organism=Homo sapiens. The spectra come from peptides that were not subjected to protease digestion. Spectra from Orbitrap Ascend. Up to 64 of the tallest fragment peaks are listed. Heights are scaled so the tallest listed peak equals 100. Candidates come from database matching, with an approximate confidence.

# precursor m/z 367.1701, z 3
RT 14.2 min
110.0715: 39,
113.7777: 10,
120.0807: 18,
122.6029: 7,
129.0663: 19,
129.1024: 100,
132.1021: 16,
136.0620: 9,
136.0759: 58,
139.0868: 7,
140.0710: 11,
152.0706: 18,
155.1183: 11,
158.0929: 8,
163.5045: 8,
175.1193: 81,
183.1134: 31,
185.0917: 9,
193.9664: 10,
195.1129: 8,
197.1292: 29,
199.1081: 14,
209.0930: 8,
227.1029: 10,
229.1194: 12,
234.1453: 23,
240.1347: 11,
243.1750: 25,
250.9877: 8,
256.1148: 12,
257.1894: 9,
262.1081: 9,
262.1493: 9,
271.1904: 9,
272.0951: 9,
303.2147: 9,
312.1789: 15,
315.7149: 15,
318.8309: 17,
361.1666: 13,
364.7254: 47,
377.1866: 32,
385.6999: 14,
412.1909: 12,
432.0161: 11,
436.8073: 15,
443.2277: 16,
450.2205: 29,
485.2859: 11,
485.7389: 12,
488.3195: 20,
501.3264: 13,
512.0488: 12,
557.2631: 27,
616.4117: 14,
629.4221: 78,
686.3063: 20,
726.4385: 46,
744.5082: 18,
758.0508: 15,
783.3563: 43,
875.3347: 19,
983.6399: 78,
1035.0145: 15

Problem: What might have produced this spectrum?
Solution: QTSPENMHR (almost certain, 99%)

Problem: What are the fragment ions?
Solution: y1 175.12, y6 783.36, immonium H 110.07, y4 557.26, y5 686.31, y2 312.18, parent-H2O^3 361.17, y1-NH3 158.09

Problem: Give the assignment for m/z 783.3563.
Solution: What appears at m/z 783.3563 is y6, namely the last 6 residues (PENMHR), charge 1+.

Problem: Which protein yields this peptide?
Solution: [F-actin]-monooxygenase MICAL1 (MICAL1, Q8TDZ2), residues 445 to 453.

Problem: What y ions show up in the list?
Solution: y1, y2, y4, y5 and y6.

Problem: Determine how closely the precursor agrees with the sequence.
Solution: Using the theoretical m/z of 367.1698, one obtains an error of +0.8 ppm.